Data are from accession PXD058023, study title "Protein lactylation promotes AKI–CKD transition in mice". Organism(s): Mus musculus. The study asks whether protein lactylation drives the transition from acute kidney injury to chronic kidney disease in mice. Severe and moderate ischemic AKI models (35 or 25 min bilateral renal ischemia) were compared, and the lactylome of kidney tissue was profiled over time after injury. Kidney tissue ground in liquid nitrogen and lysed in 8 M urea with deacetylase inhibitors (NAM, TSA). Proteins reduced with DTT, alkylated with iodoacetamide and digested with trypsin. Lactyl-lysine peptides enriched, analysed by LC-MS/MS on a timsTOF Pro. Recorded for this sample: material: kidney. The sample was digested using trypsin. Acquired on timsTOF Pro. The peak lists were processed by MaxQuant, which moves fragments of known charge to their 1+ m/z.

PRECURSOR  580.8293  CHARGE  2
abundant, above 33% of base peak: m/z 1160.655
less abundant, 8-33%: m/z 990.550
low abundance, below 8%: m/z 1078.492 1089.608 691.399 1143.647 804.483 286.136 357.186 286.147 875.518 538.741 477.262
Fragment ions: 477.262: y4; 691.399: y5; 804.483: y6; 875.518: y7; 990.550: y8; 1089.608: y9; 286.136: b3; 1160.655: p
Possible identities:
1. AVDALK[hydroxyisobutyryl]SDKK 80%
2. AVDALKSDK[hydroxyisobutyryl]K 5%
Too few site-determining ions to place the modification firmly.
From protein: Methylglutaconyl-CoA hydratase, mitochondrial (Auh, Q9JLZ3); Protein positions: 89-98; Taxon: Mus musculus; Observed mass: 1159.644 Da